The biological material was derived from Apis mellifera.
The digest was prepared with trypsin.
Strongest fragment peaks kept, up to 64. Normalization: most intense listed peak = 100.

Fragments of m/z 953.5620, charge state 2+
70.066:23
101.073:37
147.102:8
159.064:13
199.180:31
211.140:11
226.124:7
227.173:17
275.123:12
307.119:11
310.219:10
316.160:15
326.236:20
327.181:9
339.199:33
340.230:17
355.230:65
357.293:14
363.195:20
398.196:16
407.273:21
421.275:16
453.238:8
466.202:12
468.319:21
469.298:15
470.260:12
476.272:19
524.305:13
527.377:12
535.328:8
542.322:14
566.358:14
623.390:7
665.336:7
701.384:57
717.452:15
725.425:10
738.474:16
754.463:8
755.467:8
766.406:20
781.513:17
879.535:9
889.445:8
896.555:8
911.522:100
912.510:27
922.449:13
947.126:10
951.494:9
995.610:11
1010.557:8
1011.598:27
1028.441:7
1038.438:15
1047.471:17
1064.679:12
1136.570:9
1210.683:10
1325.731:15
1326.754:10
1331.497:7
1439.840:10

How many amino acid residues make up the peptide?
The peptide has 17 residues.

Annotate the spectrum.
911.522 y8
355.230 b3
701.384 y6
101.073 imm Q
339.199 LPQ internal
199.180 a2
912.510 y8 isotope
70.066 imm P
468.319 b4
766.406 b7-NH3
363.195 y3
476.272 y4
227.173 b2
1325.731 y12
470.260 QLLD internal
211.140 PL internal
995.610 b9
1326.754 y12 isotope
1210.683 y11
879.535 b8-NH3
1010.557 y9
896.555 b8

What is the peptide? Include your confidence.
LIQLLDSLVPLPQISEK (firm)

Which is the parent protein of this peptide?
Pyruvate kinase (LOC413112, A0A7M7MGF2), residues 205 to 221.